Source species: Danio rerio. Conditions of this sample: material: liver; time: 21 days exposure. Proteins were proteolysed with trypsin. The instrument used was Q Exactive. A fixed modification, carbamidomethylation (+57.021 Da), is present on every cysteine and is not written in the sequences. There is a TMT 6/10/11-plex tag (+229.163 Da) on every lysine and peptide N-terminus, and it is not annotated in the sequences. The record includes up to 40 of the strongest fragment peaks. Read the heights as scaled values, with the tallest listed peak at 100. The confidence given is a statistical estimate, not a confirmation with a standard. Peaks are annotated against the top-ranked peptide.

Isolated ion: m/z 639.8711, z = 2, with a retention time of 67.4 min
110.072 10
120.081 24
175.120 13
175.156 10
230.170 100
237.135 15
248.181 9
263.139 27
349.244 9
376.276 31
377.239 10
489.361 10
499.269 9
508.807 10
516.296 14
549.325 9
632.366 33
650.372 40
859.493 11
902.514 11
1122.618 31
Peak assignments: 230.170 = tag ion; 650.372 = b4; 632.366 = b4-H2O; 263.139 = y2; 120.081 = Imm-F; 516.296 = y4; 902.514 = y8; 377.239 = b1; 508.807 = b7++; 549.325 = b3; 349.244 = a1; 499.269 = y4-NH3
Top candidate: FATTIPRPF
Assignment confidence: 99%
Molecular formula: C59[13C]4H96N13[15N]O14 | Precursor mass error: -4.6 ppm | Matched intensity: 68% | Backbone bonds with an ion: 5 of 8 | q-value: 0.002 | Protein match: Phenylalanine-4-hydroxylase (pah, Q6PHI7) | Neutral mass: 1277.728 Da | Cleavage: one end was not made by the enzyme | Order not fixed by the main ion series: A2-T3, P6-R7, P8-F9